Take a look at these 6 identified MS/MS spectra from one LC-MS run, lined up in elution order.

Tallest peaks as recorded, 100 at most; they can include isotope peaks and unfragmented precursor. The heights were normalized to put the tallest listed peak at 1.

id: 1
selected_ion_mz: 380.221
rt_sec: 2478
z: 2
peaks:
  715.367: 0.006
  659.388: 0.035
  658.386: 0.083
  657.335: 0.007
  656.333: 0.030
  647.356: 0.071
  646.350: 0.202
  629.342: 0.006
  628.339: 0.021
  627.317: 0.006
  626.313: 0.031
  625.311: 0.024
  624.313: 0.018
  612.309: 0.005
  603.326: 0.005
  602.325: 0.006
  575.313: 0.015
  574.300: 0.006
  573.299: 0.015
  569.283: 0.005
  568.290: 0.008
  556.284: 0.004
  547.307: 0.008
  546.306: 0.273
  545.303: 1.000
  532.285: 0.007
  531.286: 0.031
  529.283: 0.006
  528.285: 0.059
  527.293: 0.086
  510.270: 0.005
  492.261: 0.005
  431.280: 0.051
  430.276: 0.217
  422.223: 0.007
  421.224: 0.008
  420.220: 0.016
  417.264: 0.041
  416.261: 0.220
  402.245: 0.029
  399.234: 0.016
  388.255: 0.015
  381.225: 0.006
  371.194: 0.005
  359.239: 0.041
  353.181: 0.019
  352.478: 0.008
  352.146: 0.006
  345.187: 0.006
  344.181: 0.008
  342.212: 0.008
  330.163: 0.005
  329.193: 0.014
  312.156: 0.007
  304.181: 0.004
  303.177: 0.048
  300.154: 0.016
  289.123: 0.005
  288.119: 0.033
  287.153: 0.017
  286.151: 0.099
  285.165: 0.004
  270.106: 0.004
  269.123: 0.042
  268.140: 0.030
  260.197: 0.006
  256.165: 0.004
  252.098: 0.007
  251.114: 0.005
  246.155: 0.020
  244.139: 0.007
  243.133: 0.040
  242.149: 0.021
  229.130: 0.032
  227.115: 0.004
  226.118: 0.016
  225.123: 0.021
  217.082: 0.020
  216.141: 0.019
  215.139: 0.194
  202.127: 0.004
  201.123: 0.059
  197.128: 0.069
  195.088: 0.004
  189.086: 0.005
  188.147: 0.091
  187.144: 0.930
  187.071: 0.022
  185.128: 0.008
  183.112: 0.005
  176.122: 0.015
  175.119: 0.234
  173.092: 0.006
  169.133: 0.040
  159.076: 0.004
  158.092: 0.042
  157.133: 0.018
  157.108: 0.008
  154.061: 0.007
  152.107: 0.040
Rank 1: LTDALAR - good
Modified residues: none
Chemical formula: C32H58N10O11
Calculated mass: 758.4287 Da
Share of listed intensity explained: 73%
Bond coverage: 6 of 6
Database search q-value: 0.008
Organism: Pseudomonas aeruginosa
Observed mass: 758.427 Da
Fragment annotation:
mz,ion
157.11,y1-H2O
157.13,int. AL-CO
158.09,y1-NH3
159.08,int. DA-CO
175.12,y1
176.12,y1 isotope
185.13,int. AL
187.07,int. DA
187.14,a2
188.15,a2 isotope
189.09,int. TD-CO
197.13,b2-H2O
215.14,b2
216.14,b2 isotope
217.08,int. TD
229.13,y2-NH3
246.16,y2
256.17,int. ALA
270.11,int. TDA-H2O
288.12,int. TDA
289.12,int. TDA isotope
300.15,int. DAL
312.16,b3-H2O
330.16,b3
342.21,y3-NH3
359.24,y3
371.19,int. DALA
430.28,y4
431.28,y4 isotope
527.29,y5-H2O
545.30,y5
546.31,y5 isotope
547.31,y5 2nd isotope
628.34,y6-H2O
629.34,y6-H2O isotope
646.35,y6
647.36,y6 isotope

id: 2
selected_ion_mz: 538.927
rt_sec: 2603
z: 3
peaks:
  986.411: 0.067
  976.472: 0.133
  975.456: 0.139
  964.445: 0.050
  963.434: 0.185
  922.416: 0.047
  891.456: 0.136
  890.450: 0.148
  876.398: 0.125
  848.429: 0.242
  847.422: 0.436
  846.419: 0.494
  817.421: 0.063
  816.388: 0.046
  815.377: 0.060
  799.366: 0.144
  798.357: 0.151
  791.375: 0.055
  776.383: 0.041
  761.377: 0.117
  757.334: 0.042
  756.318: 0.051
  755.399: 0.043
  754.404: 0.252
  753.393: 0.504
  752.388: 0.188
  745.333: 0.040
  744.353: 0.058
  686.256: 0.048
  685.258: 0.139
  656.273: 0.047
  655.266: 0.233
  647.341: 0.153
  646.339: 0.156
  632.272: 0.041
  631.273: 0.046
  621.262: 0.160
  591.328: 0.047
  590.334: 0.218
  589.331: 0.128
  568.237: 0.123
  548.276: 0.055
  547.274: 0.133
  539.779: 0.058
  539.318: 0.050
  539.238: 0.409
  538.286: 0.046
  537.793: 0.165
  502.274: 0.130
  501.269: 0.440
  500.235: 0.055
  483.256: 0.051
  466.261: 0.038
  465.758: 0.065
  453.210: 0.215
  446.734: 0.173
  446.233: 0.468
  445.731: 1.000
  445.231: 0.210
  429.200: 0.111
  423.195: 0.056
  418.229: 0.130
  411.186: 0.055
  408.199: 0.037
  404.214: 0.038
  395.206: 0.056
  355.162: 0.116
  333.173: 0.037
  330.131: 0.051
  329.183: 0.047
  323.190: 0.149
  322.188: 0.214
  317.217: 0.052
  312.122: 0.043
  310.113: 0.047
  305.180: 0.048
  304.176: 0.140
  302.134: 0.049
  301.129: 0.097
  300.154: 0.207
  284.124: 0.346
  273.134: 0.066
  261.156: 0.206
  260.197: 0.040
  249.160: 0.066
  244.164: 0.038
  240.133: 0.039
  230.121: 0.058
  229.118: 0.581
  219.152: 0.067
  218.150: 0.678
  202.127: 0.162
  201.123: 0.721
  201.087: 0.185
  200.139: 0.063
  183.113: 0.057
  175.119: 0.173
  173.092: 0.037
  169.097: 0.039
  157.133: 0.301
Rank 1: IGDHM[+15.9949]DIGMKPADAK - firm
Modified residues: oxidation on M5
Chemical formula: C67H111N19O23S2
Calculated mass: 1613.7542 Da
Share of listed intensity explained: 26%
Bond coverage: 8 of 14
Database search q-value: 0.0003
Organism: Pseudomonas aeruginosa
Observed mass: 1613.759 Da
Fragment annotation:
mz,ion
200.14,y2-H2O
201.12,y2-NH3
202.13,y2-NH3 isotope
218.15,y2
219.15,y2 isotope
284.12,int. PAD
310.11,int. GDH
333.17,y3
355.16,int. PADA
395.21,a4
404.21,y4
423.20,b4
465.76,y9++
466.26,y9++ isotope
483.26,y5-H2O
501.27,y5
502.27,y5 isotope
621.26,b6-CH4SO
685.26,b6
686.26,b6 isotope
798.36,b7
799.37,b7 isotope
817.42,y8
986.41,b9
Likely also present: VEAEVEAEAK, 2+, precursor 537.77. Ions: b2 229.12, b3 300.15, y4 418.23, b4 429.20, y5 547.27, y6 646.34, y8 846.42, y9 975.46

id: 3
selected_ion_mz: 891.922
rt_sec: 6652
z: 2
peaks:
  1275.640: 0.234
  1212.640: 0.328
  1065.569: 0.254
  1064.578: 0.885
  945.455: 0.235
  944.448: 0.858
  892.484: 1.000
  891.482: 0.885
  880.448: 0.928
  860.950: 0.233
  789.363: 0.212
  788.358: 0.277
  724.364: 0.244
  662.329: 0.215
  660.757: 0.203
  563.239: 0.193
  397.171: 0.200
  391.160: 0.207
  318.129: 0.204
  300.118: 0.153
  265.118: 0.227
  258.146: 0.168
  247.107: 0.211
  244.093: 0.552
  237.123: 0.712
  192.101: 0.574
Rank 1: YTDQFALGVHM[+15.9949]DLEK - good
Modified residues: oxidation on M11
Chemical formula: C79H119N19O26S
Calculated mass: 1781.8294 Da
Share of listed intensity explained: 52%
Bond coverage: 4 of 14
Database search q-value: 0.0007
Observed mass: 1781.829 Da
Fragment annotation:
mz,ion
237.12,a2
247.11,b2-H2O
258.15,y2-H2O
265.12,b2
391.16,int. DQF
724.36,y6-CH4SO
788.36,y6
789.36,y6 isotope
880.45,y8-CH4SO
944.45,y8
945.46,y8 isotope
1064.58,y10-CH4SO
1275.64,y11

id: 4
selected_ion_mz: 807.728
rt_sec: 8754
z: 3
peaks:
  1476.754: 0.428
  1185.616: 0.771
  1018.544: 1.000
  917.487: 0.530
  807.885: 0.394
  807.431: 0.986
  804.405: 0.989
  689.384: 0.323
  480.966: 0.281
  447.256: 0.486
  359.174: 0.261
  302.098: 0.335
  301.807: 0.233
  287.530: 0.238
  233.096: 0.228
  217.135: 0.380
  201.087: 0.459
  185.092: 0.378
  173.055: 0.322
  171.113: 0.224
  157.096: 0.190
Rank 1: GDEAEVTMIPSTTATLDLETAQK - good
Modified residues: none
Chemical formula: C101H169N25O41S
Calculated mass: 2420.1629 Da
Share of listed intensity explained: 56%
Bond coverage: 7 of 22
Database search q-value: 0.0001
Organism: Pseudomonas aeruginosa
Observed mass: 2420.162 Da
Fragment annotation:
mz,ion
157.10,int. PS-CO
173.06,b2
185.09,int. PS
201.09,int. EA
233.10,int. TM
302.10,b3
447.26,y4
689.38,y6
804.41,y7
917.49,y8
1018.54,y9

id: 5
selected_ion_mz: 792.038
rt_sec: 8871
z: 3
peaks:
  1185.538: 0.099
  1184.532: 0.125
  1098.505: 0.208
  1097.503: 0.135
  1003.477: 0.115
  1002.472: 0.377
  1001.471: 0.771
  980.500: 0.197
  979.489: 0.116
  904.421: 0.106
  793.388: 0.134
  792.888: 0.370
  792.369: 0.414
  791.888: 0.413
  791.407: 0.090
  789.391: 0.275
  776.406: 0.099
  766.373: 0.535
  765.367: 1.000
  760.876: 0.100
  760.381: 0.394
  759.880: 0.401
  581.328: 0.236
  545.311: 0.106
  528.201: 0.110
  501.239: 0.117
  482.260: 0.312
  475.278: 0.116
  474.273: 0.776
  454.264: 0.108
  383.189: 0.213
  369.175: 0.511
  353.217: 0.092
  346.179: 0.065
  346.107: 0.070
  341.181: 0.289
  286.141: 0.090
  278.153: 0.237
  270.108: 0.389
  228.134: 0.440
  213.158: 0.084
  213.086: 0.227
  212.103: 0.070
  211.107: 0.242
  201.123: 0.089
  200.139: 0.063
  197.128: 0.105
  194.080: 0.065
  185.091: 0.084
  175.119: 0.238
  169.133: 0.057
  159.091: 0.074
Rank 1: VQPGDVLVSDM[+15.9949]TDPDWEPVMK - good
Modified residues: oxidation on M11
Chemical formula: C103H160N24O36S2
Calculated mass: 2373.0868 Da
Share of listed intensity explained: 42%
Bond coverage: 6 of 20
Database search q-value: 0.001
Organism: Pseudomonas aeruginosa
Observed mass: 2373.092 Da
Fragment annotation:
mz,ion
159.09,immonium W
200.14,a2
211.11,b2-NH3
228.13,b2
270.11,int. PGD
278.15,y2
369.18,int. PGDV
474.27,y4
475.28,y4 isotope
482.26,int. PGDVL
501.24,y8++
581.33,int. PGDVLV
789.39,y6
904.42,y7
1001.47,y8
1002.47,y8 isotope
1003.48,y8 2nd isotope

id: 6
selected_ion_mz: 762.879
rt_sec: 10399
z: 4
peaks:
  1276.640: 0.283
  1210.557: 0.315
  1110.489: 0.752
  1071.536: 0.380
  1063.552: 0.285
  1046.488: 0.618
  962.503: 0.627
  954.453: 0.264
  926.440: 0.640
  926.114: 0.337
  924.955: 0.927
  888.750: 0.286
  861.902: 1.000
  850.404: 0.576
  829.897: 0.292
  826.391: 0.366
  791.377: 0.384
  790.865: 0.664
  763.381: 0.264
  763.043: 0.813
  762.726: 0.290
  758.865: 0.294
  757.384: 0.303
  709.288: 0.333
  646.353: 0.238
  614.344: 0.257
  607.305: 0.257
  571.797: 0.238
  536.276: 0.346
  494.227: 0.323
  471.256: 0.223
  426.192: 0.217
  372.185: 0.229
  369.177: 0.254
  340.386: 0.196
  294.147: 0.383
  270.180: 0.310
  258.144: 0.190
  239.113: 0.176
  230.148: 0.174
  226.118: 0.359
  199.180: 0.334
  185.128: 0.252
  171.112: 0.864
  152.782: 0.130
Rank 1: VAVFTQGPAAEAALAAGADKVGMDELAAEM[+15.9949]K - good
Modified residues: oxidation on M30
Chemical formula: C131H214N34O45S2
Calculated mass: 3047.4944 Da
Share of listed intensity explained: 34%
Bond coverage: 9 of 30
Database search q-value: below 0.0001
Organism: Pseudomonas aeruginosa
Observed mass: 3047.487 Da
Fragment annotation:
mz,ion
171.11,b2
226.12,int. GPA
230.15,y2-CH4SO
270.18,b3
294.15,y2
369.18,int. PAAE
372.19,int. GADK
494.23,y4
646.35,b6
758.87,y15-CH4SO++
790.87,y15++
826.39,y16++
861.90,y17++
1071.54,b11

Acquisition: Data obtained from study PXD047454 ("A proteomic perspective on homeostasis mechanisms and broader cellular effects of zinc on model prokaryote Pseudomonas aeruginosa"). Species: Pseudomonas aeruginosa PAO1. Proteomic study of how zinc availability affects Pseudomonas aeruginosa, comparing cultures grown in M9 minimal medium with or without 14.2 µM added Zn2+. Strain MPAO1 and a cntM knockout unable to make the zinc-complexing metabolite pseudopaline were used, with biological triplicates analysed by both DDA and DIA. Conditions of this sample: material: cells; medium: M9 minimal medium; time: 16 h (mid-log phase). The proteins underwent trypsin digestion. Instrument | Q Exactive.